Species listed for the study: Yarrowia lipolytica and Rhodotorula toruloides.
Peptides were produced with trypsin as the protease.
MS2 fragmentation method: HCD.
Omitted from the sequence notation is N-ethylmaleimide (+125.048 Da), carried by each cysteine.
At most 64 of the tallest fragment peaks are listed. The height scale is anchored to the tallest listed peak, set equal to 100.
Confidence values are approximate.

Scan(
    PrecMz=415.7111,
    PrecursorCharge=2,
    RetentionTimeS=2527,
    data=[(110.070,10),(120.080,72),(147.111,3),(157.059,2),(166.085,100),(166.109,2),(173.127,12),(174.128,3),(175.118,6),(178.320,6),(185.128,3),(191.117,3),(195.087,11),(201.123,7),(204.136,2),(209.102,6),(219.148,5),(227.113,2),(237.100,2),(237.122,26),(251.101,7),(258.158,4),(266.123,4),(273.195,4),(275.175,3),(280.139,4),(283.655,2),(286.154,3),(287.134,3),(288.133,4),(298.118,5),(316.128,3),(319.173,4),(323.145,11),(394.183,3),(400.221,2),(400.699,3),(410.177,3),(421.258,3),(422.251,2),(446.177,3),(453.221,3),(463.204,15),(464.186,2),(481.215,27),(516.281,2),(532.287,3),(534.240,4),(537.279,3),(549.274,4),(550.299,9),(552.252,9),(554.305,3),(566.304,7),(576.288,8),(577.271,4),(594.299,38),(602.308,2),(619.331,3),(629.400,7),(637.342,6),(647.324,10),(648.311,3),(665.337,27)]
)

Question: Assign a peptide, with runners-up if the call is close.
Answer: GHQSALAF
Confidence: very high, 99%

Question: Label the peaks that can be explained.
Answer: 110.070 [Imm-H], 120.080 [Imm-F], 166.085 [y1], 185.128 [int. AL], 195.087 [b2], 237.122 [y2], 266.123 [int. HQ], 287.134 [int. QSA], 323.145 [b3], 410.177 [b4], 453.221 [a5], 463.204 [b5-H2O], 464.186 [b5-NH3], 481.215 [b5], 566.304 [a6], 576.288 [b6-H2O], 577.271 [b6-NH3], 594.299 [b6], 637.342 [a7], 647.324 [b7-H2O], 648.311 [b7-NH3], 665.337 [b7]

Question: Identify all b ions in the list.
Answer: b2, b3, b4, b5, b6 and b7.

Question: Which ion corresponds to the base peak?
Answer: The ion y1 gives the peak at m/z 166.085; it corresponds to the last residue (F), charge 1+.

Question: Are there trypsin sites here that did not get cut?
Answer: It has none.

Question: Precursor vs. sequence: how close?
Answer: From the calculated m/z, 415.7114, an error of -0.7 ppm follows.